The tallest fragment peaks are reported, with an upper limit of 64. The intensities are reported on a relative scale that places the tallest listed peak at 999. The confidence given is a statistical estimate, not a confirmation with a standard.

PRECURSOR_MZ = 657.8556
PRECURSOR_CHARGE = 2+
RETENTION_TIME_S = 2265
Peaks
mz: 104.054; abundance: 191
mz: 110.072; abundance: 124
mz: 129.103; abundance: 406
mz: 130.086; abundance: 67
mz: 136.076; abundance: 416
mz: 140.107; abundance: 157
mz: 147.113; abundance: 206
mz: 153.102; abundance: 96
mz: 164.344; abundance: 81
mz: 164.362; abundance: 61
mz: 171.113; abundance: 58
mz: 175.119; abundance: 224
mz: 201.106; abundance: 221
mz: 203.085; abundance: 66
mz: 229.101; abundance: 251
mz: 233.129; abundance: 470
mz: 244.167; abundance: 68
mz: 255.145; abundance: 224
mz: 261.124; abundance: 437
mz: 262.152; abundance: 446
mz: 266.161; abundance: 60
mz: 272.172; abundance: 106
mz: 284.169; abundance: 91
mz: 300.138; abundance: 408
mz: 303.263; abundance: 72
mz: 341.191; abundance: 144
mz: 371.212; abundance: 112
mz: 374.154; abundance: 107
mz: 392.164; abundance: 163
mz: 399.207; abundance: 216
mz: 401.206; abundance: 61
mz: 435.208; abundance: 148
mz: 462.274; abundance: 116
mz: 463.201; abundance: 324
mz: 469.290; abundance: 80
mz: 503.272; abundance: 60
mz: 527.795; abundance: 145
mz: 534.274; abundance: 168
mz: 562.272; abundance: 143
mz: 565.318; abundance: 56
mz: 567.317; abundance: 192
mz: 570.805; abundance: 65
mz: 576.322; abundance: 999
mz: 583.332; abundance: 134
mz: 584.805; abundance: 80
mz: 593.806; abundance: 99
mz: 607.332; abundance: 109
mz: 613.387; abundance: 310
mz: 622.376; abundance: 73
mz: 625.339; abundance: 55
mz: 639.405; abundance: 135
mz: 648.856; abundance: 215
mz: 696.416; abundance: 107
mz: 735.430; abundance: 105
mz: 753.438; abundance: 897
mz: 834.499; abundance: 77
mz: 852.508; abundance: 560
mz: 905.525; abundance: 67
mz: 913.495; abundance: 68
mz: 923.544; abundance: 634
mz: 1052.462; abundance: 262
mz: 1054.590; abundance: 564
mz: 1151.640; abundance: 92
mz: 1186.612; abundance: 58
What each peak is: 147.113 -> y1 +K; 284.169 -> y2 +H; 341.191 -> y3 +G; 469.290 -> y4 +K; 583.332 -> y5 +N; 696.416 -> y6 +L; 753.438 -> y7 +G; 852.508 -> y8 +V; 923.544 -> y9 +A; 462.274 -> y9++; 1054.590 -> y10 +M; 527.795 -> y10++; 1151.640 -> y11 +P; 576.322 -> y11++; 261.124 -> b2 +YP; 392.164 -> b3 +M; 463.201 -> b4 +A; 562.272 -> b5 +V; 584.805 -> b11++; 129.103 -> y1-H2O; 130.086 -> y1-NH3; 266.161 -> y2-H2O; 374.154 -> b3-H2O; 233.129 -> a2; 435.208 -> a4; 534.274 -> a5; 171.113 -> int(AV); 201.106 -> int(PM-CO); 203.085 -> int(MA); 229.101 -> int(PM); 300.138 -> int(PMA); 399.207 -> int(PMAV); 104.054 -> imm(M); 110.072 -> imm(H); 136.076 -> imm(Y)
First choice: YPMAVGLNKGHK
Confidence in the match: 0.99
Elemental formula: C59H95N17O15S
Calculated mass: 1313.6914 Da
Precursor mass error: +4.0 ppm
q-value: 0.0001
Order not fixed by the main ion series: none

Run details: The sample originates from Homo sapiens. Conditions of this sample: strain: U2OS; material: cells (histone gel bands from total extract). Digestion enzyme: trypsin. Spectra from Q Exactive HF, fragmentation method HCD.